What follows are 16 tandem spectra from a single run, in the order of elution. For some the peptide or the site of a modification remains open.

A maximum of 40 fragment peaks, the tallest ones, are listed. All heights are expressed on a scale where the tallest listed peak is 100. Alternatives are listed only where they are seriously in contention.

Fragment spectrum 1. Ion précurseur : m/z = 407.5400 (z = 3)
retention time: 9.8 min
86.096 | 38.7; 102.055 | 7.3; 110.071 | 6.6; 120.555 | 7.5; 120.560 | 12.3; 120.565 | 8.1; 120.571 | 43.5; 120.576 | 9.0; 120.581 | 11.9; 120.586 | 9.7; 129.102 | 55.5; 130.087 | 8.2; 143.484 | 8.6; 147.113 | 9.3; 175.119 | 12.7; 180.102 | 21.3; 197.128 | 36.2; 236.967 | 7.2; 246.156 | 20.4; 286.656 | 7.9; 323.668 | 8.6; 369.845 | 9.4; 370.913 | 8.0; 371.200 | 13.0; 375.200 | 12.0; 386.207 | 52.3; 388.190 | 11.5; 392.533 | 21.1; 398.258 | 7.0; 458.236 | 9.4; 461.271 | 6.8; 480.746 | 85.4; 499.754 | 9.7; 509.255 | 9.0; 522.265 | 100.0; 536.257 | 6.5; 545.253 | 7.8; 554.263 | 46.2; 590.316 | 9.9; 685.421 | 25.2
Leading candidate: LM(+15.99)K(+57.02)ERDEAR (confidence 70%) / something unlisted (confidence 30%)
Assignments:
- 86.096: imm. L/I
- 102.055: imm. E
- 175.119: y(1)
- 197.128: b(2)-64
- 246.156: y(2)
- 323.668: y(5)^2
- 369.845: y(8)^3
- 375.200: y(3)
- 386.207: parent-64^3
- 388.190: y(6)^2
- 480.746: y(7)^2
- 522.265: y(8)-64^2
- 554.263: y(8)^2

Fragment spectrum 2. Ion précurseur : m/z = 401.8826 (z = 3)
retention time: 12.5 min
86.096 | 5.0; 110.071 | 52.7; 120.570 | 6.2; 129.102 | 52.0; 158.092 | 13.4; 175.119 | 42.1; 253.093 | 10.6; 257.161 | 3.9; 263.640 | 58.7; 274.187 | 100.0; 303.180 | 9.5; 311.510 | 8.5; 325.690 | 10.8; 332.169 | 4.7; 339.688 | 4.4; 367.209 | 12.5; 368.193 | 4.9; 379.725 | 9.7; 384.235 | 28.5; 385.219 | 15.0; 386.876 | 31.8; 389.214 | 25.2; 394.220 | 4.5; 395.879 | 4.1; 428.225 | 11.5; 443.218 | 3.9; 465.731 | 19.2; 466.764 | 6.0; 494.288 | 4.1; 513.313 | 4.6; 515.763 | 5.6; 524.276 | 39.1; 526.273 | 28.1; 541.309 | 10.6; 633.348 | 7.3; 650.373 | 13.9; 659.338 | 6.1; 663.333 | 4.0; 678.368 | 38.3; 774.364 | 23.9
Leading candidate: (+57.02)-VDRLHHDVR (confidence 75%) / something unlisted (confidence 25%)
Assignments:
- 86.096: imm. L/I
- 110.071: imm. H
- 129.102: a(1)
- 158.092: y(1)-17
- 175.119: y(1)
- 253.093: int. HD
- 257.161: y(2)-17
- 263.640: y(4)^2
- 274.187: y(2)
- 311.510: y(7)^3
- 332.169: y(5)^2
- 339.688: b(5)^2
- 385.219: int. DRL
- 389.214: y(3)
- 395.879: parent-18^3
- 428.225: b(3)
- 465.731: b(7)^2
- 466.764: y(7)^2
- 513.313: a(4)
- 515.763: y(8)-17^2
- 524.276: y(8)^2
- 526.273: y(4)
- 541.309: b(4)
- 650.373: a(5)
- 663.333: y(5)
- 678.368: b(5)

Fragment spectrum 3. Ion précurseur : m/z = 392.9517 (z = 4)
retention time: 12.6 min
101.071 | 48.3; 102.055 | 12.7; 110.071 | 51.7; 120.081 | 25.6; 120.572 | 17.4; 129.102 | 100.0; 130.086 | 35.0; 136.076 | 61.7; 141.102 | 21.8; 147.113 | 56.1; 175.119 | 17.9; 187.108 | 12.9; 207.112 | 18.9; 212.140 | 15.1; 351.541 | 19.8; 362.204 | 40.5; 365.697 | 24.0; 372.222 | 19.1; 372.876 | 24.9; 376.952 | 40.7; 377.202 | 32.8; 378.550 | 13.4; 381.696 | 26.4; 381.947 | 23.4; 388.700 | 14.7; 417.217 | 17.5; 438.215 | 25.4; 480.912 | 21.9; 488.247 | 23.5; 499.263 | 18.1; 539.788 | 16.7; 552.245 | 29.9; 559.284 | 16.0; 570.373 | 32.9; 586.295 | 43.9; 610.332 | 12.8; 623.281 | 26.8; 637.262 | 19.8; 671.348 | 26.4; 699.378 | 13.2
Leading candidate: AK(+57.02)SM(+15.99)HELISHGGTK (confidence 35%) / (+57.02)-AKSM(+15.99)HELISHGGTK (confidence 35%) / AKSM(+15.99)H(+57.02)ELISHGGTK (confidence 10%) / something unlisted (confidence 20%)
Assignments, assuming the first:
- 102.055: imm. E
- 110.071: imm. H
- 120.081: b(2)-18^2
- 120.572: b(2)-17^2
- 129.102: y(1)-18
- 130.086: y(1)-17
- 147.113: y(1)
- 362.204: y(4)
- 376.952: parent-64^4
- 377.202: parent-64^4 iso1
- 438.215: y(12)^3
- 499.263: y(5)
- 539.788: y(10)^2
- 586.295: y(6)
- 699.378: y(7)

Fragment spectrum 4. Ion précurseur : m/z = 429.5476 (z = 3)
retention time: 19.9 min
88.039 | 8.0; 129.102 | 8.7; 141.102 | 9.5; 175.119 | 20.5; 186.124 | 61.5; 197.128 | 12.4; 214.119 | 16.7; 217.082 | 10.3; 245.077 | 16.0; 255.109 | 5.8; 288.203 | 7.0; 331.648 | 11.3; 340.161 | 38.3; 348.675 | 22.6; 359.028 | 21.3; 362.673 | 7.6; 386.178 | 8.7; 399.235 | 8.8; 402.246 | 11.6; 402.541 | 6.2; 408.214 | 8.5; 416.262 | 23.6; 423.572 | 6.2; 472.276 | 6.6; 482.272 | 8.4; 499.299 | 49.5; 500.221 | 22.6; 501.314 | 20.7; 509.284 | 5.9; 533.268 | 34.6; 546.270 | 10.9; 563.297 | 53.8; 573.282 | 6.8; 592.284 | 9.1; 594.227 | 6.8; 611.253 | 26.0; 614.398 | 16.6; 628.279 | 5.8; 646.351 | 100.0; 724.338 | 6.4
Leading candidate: DRNNQ(-17.03)IM(+15.99)QLR (confidence 70%) / DRNN(-17.03)QIM(+15.99)QLR (confidence 5%) / something unlisted (confidence 25%)
Assignments, assuming the first:
- 88.039: a(1)
- 175.119: y(1)
- 255.109: b(2)-17
- 288.203: y(2)
- 362.673: b(6)^2
- 386.178: b(3)
- 399.235: y(3)-17
- 408.214: parent-64^3
- 416.262: y(3)
- 499.299: y(4)-64
- 500.221: b(4)
- 546.270: y(4)-17
- 563.297: y(4)
- 594.227: b(5)-17
- 611.253: b(5)
- 724.338: b(6)

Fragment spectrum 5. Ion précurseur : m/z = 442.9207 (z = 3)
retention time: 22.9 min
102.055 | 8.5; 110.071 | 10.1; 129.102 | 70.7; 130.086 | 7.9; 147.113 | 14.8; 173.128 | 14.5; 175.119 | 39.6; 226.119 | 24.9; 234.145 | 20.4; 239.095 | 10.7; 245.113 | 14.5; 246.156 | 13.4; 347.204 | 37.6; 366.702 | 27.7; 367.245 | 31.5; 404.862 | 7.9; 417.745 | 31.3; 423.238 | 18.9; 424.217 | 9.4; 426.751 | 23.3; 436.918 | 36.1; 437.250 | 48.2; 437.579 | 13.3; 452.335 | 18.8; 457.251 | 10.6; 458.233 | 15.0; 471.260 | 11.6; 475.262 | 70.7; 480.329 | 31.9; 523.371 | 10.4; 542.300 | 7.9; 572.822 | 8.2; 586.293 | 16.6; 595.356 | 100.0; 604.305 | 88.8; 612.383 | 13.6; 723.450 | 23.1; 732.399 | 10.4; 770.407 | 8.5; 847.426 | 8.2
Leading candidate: (+26.02)-RALLDKEQTAR (confidence 85%) / something unlisted (confidence 15%)
Theoretical neutral mass: 1325.7415 Da
Matched intensity: 72%
Bond coverage: 9 of 10
Protein's organism: Caenorhabditis elegans
Assignments:
- 102.055: imm. E
- 175.119: y(1)
- 246.156: y(2)
- 347.204: y(3)
- 366.702: y(6)^2
- 367.245: b(3)
- 417.745: b(7)-18^2
- 424.217: y(7)^2
- 426.751: b(7)^2
- 436.918: parent-18^3
- 437.250: parent-17^3
- 452.335: a(4)
- 457.251: y(4)-18
- 458.233: y(4)-17
- 475.262: y(4)
- 480.329: b(4)
- 572.822: y(10)^2
- 586.293: y(5)-18
- 595.356: b(5)
- 604.305: y(5)
- 723.450: b(6)
- 732.399: y(6)
- 847.426: y(7)

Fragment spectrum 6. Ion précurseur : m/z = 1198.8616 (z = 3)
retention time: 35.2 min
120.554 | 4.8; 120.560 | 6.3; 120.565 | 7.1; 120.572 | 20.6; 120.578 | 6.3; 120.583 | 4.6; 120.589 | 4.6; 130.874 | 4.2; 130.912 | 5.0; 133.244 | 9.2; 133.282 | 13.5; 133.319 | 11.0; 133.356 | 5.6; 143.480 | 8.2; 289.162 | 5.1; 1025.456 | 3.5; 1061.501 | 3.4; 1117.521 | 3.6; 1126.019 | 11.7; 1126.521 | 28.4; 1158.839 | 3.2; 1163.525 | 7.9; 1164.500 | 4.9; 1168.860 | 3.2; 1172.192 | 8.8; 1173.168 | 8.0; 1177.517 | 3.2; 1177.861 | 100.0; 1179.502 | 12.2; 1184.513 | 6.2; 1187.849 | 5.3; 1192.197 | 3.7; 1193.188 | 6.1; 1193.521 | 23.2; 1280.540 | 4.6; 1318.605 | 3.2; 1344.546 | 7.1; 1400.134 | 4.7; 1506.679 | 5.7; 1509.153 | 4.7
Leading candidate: ALTEM(+15.99)PDYQAADERPNNQPTTSTYGTANTENR plus a sodium ion in place of a proton (+21.982 Da), site not determined (confidence 40%) / something unlisted (confidence 60%)
Assignments:
- 289.162: y(2)
- 1025.456: y(9)
- 1061.501: y(19)^2
- 1117.521: y(20)-17^2
- 1126.019: y(20)^2
- 1126.521: y(10)
- 1193.188: parent-17^3
- 1193.521: parent-17^3 iso1
- 1280.540: b(12)-64
- 1318.605: y(24)^2
- 1344.546: b(12)
- 1400.134: y(25)^2

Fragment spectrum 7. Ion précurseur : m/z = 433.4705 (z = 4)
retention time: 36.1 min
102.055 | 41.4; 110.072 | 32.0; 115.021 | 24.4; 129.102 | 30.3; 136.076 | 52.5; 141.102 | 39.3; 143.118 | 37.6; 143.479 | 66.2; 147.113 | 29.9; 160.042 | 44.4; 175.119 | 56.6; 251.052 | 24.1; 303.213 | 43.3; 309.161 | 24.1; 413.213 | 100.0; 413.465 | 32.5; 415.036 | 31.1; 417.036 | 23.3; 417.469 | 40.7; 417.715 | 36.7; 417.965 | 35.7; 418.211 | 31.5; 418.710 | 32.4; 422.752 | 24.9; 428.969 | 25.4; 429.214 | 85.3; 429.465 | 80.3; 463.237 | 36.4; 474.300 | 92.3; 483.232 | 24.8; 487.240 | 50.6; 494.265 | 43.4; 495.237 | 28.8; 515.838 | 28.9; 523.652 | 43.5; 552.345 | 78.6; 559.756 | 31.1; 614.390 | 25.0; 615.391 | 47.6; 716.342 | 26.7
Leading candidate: (+42.01)-KLSELEHM(+15.99)C(+57.02)LEKR (confidence 15%) / K(+42.01)LSELEHM(+15.99)C(+57.02)LEKR (confidence 15%) / something unlisted (confidence 70%)
Assignments, assuming the first:
- 102.055: imm. E
- 110.072: imm. H
- 143.118: a(1)
- 175.119: y(1)
- 303.213: y(2)
- 417.469: parent-64^4
- 428.969: parent-18^4
- 429.214: parent-17^4
- 429.465: parent-17^4 iso1
- 463.237: y(7)-64^2
- 483.232: y(11)^3
- 495.237: y(7)^2
- 559.756: y(8)^2

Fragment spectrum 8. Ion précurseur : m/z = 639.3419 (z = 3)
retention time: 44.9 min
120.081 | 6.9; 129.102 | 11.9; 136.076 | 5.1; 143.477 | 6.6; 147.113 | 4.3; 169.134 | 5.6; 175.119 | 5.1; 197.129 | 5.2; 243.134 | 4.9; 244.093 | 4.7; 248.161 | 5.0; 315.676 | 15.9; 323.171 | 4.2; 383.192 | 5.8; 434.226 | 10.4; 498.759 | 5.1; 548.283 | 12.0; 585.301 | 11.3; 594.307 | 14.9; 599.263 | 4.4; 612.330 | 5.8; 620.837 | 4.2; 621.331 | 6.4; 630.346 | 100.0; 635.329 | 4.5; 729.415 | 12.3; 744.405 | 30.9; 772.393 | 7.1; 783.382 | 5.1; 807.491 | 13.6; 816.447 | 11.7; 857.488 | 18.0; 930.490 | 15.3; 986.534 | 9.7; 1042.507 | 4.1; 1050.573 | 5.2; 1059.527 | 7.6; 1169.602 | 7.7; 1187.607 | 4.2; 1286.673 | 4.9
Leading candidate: KSGQFPVIENSVPVGETK (confidence 99%)
Theoretical neutral mass: 1915.0051 Da
Matched intensity: 84%
Bond coverage: 11 of 17
Protein's organism: Caenorhabditis elegans
Assignments:
- 120.081: imm. F
- 129.102: y(1)-18
- 147.113: y(1)
- 169.134: int. PV-28
- 197.129: int. PV
- 243.134: int. IE
- 244.093: int. EN
- 248.161: y(2)
- 315.676: y(6)^2
- 323.171: b(6)^2
- 383.192: int. PVGE
- 434.226: y(4)
- 548.283: b(5)
- 585.301: b(11)-18^2
- 594.307: b(11)^2
- 612.330: y(6)-18
- 630.346: y(6)
- 635.329: b(12)-17^2
- 729.415: y(7)
- 744.405: b(7)
- 816.447: y(8)
- 857.488: b(8)
- 930.490: y(9)
- 986.534: b(9)
- 1042.507: y(10)-17
- 1059.527: y(10)
- 1169.602: b(11)-18
- 1187.607: b(11)
- 1286.673: b(12)

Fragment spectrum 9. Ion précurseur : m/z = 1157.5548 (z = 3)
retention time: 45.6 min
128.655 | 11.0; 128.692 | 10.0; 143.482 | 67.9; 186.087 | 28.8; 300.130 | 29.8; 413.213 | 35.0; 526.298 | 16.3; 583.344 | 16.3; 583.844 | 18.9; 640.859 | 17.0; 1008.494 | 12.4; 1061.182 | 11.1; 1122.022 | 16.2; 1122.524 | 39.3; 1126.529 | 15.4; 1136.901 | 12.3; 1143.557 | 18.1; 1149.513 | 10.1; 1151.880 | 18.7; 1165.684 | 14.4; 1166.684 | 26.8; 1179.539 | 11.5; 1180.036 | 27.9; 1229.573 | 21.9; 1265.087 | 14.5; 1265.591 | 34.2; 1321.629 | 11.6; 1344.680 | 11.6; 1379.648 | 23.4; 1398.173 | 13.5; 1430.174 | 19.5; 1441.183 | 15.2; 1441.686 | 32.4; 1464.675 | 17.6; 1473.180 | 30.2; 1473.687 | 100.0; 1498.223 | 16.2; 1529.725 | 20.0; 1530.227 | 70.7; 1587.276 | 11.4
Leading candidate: NANLISTDIAVDNDVN(+0.98)M(+15.99)EEDDKPGPSRPATVR (confidence 45%) / NANLISTDIAVDN(+0.98)DVNM(+15.99)EEDDKPGPSRPATVR (confidence 35%) / something unlisted (confidence 20%)
Assignments, assuming the first:
- 186.087: b(2)
- 300.130: b(3)
- 413.213: b(4)
- 526.298: b(5)
- 583.344: y(11)^2
- 583.844: y(11)^2 iso1
- 640.859: y(12)^2
- 1122.524: y(20)^2
- 1151.880: parent-17^3
- 1165.684: y(11)
- 1180.036: y(21)^2
- 1229.573: y(22)^2
- 1265.087: y(23)^2
- 1265.591: y(23)^2 iso1
- 1321.629: y(24)^2
- 1441.183: y(27)-64^2
- 1441.686: y(27)-64^2 iso1
- 1464.675: b(27)^2
- 1473.180: y(27)^2
- 1473.687: y(27)^2 iso1
- 1529.725: y(28)^2
- 1530.227: y(28)^2 iso1

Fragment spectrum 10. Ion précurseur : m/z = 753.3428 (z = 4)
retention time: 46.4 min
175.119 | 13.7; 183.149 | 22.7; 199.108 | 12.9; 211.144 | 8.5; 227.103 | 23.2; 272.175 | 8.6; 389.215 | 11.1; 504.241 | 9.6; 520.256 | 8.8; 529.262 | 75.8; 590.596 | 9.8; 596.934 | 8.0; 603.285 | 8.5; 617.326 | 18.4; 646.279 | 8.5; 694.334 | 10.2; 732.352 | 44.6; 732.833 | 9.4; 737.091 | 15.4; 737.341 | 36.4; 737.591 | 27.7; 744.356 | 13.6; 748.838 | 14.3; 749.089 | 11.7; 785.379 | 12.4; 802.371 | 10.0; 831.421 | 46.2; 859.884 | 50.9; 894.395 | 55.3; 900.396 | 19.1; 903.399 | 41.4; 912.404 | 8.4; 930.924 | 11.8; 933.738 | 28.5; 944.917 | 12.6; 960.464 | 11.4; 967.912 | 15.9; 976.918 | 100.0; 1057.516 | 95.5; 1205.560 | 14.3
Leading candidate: (+43.01)-RALTSDDDRPYADTDSMPEVDLDVDR (confidence 35%) / something unlisted (confidence 65%)
Assignments:
- 175.119: y(1)
- 199.108: int. PE-28
- 227.103: int. PE
- 389.215: y(3)
- 504.241: y(4)
- 520.256: y(9)-18^2
- 529.262: y(9)^2
- 617.326: y(5)
- 732.352: y(6)
- 748.838: parent-18^4
- 749.089: parent-17^4
- 802.371: b(7)
- 831.421: y(7)
- 960.464: y(8)
- 1057.516: y(9)

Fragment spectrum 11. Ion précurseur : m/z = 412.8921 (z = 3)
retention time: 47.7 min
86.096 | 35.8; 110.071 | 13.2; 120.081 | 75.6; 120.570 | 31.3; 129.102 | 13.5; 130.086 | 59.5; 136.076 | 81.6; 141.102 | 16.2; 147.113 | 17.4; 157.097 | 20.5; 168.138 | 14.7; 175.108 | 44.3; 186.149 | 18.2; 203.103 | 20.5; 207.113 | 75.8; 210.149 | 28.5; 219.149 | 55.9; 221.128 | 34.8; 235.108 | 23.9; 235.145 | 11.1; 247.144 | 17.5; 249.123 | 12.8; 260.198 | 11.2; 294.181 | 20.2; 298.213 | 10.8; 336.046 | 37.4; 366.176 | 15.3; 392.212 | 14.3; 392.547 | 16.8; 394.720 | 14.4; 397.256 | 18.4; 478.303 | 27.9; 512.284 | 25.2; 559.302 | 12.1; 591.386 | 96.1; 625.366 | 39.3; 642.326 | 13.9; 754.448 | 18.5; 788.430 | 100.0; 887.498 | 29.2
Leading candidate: no peptide assigned

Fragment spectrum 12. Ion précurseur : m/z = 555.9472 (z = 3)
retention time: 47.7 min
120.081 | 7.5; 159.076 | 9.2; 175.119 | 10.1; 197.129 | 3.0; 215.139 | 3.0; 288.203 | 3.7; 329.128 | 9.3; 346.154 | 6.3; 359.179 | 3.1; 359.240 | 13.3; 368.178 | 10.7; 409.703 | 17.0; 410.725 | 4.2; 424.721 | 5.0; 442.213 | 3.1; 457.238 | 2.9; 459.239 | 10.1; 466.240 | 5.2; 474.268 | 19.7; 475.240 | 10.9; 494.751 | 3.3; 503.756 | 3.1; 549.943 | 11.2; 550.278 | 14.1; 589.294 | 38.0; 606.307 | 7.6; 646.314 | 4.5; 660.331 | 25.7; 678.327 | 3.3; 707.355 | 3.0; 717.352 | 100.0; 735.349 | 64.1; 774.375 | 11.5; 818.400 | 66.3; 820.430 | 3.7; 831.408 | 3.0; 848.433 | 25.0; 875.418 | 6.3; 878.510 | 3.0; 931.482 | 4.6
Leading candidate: C(+57.02)K(+57.02)LFEITGADDAIR (confidence 45%) / (+57.02)-C(+57.02)KLFEITGADDAIR (confidence 30%) / something unlisted (confidence 25%)
Assignments, assuming the first:
- 120.081: imm. F
- 159.076: int. TG
- 175.119: y(1)
- 197.129: int. IT-18
- 215.139: int. IT
- 288.203: y(2)
- 329.128: b(2)-17
- 346.154: b(2)
- 359.179: y(7)^2
- 359.240: y(3)
- 368.178: b(5)^2
- 409.703: y(8)^2
- 424.721: b(6)^2
- 442.213: b(3)-17
- 457.238: y(4)-17
- 459.239: b(3)
- 466.240: y(9)^2
- 474.268: y(4)
- 475.240: b(7)^2
- 494.751: b(8)-18^2
- 503.756: b(8)^2
- 549.943: parent-18^3
- 550.278: parent-18^3 iso1
- 589.294: y(5)
- 606.307: b(4)
- 660.331: y(6)
- 707.355: a(5)
- 717.352: y(7)
- 735.349: b(5)
- 818.400: y(8)
- 831.408: b(6)-17
- 848.433: b(6)
- 931.482: y(9)

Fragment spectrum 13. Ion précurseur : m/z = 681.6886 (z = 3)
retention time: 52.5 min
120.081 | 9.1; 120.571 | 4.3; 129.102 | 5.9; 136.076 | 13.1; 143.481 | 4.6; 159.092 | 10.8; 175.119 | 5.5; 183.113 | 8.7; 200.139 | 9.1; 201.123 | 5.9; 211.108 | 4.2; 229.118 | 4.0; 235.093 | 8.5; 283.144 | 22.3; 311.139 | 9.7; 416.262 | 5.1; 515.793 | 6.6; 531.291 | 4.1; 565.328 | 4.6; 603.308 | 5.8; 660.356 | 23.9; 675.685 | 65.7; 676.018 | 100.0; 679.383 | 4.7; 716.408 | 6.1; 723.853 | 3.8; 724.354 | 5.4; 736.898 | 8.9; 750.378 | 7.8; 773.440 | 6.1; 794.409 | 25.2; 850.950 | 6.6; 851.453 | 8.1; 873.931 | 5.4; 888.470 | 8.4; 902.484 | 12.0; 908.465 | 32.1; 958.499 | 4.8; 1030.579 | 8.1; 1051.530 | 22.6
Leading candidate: QVDLDDDIVKWK(+57.02)DIQR (confidence 70%) / something unlisted (confidence 30%)
Assignments:
- 159.092: imm. W
- 175.119: y(1)
- 200.139: a(2)
- 201.123: int. DL-28
- 211.108: b(2)-17
- 229.118: int. DL
- 416.262: y(3)
- 515.793: y(7)^2
- 531.291: y(4)
- 565.328: y(8)^2
- 675.685: parent-18^3
- 676.018: parent-17^3
- 679.383: y(10)^2
- 716.408: y(5)
- 736.898: y(11)^2
- 794.409: y(12)^2
- 850.950: y(13)^2
- 851.453: y(13)^2 iso1
- 902.484: y(6)
- 908.465: y(14)^2
- 1030.579: y(7)

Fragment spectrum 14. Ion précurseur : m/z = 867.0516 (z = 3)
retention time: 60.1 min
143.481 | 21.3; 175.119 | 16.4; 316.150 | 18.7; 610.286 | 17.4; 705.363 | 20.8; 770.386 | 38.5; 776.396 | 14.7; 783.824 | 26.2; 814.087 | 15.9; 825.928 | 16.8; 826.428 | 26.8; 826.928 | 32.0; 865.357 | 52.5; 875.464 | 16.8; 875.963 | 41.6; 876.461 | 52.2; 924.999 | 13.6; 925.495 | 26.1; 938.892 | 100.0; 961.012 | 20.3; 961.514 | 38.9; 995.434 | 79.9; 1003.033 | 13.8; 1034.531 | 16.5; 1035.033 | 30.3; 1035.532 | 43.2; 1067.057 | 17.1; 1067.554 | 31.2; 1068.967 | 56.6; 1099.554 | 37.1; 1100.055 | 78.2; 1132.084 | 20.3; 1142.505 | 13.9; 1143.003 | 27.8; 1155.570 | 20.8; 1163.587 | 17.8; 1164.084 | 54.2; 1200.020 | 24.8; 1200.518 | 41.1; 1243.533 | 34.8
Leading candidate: ISDFFLFYC(+57.02)DQVDDATDDT(+27.99)RK (confidence 20%) / ISDFFLFYC(+57.02)DQVDDAT(+27.99)DDTRK (confidence 20%) / something unlisted (confidence 60%)
Assignments, assuming the first:
- 316.150: b(3)
- 610.286: b(5)
- 705.363: b(6)-18
- 783.824: y(13)^2
- 865.357: y(14)^2
- 938.892: y(15)^2
- 995.434: y(16)^2
- 1068.967: y(17)^2
- 1142.505: y(18)^2
- 1143.003: y(18)^2 iso1
- 1200.020: y(19)^2
- 1200.518: y(19)^2 iso1
- 1243.533: y(20)^2

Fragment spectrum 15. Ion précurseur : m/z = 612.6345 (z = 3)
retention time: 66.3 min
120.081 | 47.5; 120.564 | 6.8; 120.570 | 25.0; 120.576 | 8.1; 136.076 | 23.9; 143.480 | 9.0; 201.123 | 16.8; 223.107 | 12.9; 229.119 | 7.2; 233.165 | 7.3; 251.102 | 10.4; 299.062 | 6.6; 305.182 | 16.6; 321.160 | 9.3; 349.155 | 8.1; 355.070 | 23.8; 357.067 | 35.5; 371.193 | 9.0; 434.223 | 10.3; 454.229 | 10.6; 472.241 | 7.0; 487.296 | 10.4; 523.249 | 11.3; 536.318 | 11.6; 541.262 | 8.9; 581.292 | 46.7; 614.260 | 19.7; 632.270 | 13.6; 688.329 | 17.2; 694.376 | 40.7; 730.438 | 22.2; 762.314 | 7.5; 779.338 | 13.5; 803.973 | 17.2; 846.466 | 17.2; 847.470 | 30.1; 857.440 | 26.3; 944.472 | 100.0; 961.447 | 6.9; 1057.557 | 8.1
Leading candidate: (+42.01)-INTTC(+57.02)FISYIFETGK (confidence 90%)
Theoretical neutral mass: 1834.8811 Da
Matched intensity: 60%
Bond coverage: 10 of 14
Protein's organism: Caenorhabditis elegans
Assignments:
- 120.081: imm. F
- 136.076: imm. Y
- 201.123: int. IS
- 223.107: int. SY-28
- 251.102: int. SY
- 305.182: y(3)
- 371.193: b(3)
- 434.223: y(4)
- 454.229: b(4)-18
- 472.241: b(4)
- 581.292: y(5)
- 614.260: b(5)-18
- 632.270: b(5)
- 694.376: y(6)
- 762.314: b(6)-17
- 779.338: b(6)
- 857.440: y(7)
- 944.472: y(8)
- 961.447: b(8)-18
- 1057.557: y(9)

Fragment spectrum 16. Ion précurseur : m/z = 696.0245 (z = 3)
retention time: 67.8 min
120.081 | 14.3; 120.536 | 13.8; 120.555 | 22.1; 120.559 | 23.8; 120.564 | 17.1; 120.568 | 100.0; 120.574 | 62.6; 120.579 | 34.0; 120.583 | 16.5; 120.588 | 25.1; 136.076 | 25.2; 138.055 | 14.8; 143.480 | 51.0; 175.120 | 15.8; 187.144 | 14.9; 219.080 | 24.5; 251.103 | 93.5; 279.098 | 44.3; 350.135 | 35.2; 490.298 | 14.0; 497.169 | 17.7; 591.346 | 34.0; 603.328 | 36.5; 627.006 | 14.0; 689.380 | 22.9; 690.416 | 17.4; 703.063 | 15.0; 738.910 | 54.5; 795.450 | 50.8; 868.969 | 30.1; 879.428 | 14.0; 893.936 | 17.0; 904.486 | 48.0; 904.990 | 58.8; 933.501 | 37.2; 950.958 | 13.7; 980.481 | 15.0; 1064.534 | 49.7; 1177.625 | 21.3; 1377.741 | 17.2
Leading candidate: DYAM(+15.99)IVSLLMNEVTSAK(+57.02)K (confidence 65%) / DYAM(+15.99)IVSLLMNEVTSAKK(+57.02) (confidence 10%) / something unlisted (confidence 25%)
Assignments, assuming the first:
- 136.076: imm. Y
- 219.080: int. AM(+15.99)
- 251.103: a(2)
- 279.098: b(2)
- 350.135: b(3)
- 490.298: y(4)
- 497.169: b(4)
- 591.346: y(5)
- 603.328: y(16)^3
- 689.380: y(12)^2
- 690.416: y(6)
- 738.910: y(13)^2
- 795.450: y(14)^2
- 868.969: y(15)^2
- 904.486: y(16)^2
- 904.990: y(16)^2 iso1
- 933.501: y(8)
- 1064.534: y(9)
- 1177.625: y(10)
- 1377.741: y(12)

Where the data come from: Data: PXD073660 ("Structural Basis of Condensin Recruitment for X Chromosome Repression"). Taxon: Caenorhabditis elegans. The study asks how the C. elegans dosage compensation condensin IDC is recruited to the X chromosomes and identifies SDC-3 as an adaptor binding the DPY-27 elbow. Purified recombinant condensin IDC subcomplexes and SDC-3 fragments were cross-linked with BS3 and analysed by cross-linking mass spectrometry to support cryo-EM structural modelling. Recombinant proteins cross-linked with 0.5 mM BS3, cross-linked bands excised from SDS-PAGE, in-gel trypsin digest; Vanquish Neo with 50 cm µPAC Neo column, 60 min gradient; Orbitrap Ascend DDA, stepped HCD. Conditions of this sample: treatment: BS3 cross-linking; dose: 0.5 mM BS3; extract: in-gel trypsin digest of cross-linked bands. Digestion of the proteins employed trypsin. Recorded on Orbitrap Ascend.